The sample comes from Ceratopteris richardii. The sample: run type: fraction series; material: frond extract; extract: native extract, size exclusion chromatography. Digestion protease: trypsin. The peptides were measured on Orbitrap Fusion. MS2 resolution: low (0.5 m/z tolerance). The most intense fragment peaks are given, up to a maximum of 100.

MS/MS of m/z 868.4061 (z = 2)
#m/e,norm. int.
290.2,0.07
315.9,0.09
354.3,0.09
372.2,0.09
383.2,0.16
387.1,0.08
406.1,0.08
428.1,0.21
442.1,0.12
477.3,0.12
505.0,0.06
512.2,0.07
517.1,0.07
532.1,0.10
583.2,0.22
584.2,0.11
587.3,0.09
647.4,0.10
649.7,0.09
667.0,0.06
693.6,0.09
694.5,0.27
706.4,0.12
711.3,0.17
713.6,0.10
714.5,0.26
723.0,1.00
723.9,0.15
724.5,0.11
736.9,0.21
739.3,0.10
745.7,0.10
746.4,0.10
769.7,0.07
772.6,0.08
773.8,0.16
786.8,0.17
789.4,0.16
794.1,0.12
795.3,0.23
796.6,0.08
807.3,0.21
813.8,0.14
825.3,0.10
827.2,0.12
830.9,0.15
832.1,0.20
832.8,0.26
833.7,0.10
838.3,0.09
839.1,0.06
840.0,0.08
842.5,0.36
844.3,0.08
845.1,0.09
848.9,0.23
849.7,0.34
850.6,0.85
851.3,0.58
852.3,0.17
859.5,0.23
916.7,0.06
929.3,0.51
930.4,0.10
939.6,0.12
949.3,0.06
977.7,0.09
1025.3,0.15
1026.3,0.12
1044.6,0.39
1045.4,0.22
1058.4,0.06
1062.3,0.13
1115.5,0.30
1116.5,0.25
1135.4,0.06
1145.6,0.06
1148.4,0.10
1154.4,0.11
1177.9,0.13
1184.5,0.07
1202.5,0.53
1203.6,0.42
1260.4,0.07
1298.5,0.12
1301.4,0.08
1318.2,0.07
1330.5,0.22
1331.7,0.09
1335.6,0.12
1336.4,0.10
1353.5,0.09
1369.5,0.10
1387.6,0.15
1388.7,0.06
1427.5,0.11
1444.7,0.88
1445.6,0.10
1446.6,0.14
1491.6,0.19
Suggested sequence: YQGGGASADSMQSLHVK
Assignment confidence: 0.99
Modified residues: none | Monoisotopic mass: 1734.7995 Da | Error: -1.1 ppm | Intensity explained: 46% | Bonds covered: 11 of 16 | Protein: Fructose-bisphosphate aldolase (KP509_28G014000, A0A8T2R9S8)
Peak assignments: 723.0: y(15)^2; 1444.7: y(15); 1202.5: y(11); 929.3: y(8); 1203.6: y(11) M+1; 1044.6: y(9); 842.5: y(7); 1115.5: y(10); 694.5: y(14)^2 or y(6)-17; 1116.5: y(10) M+1; 859.5: prec-18^2; 1045.4: y(9) M+1; 1330.5: y(13); 583.2: y(5); 807.3: b(9); 711.3: y(6); 383.2: y(3); 1387.6: y(14); 1025.3: b(11); 1335.6: b(14)-18; 1026.3: b(11) M+1; 584.2: y(5) M+1; 1445.6: y(15) M+1; 1336.4: b(14)-18 M+1; 825.3: y(7)-17; 930.4: y(8) M+1; 1353.5: b(14); 406.1: b(4); 1184.5: y(11)-18; 517.1: b(6)-17; 1135.4: b(12)-18; 1388.7: y(14) M+1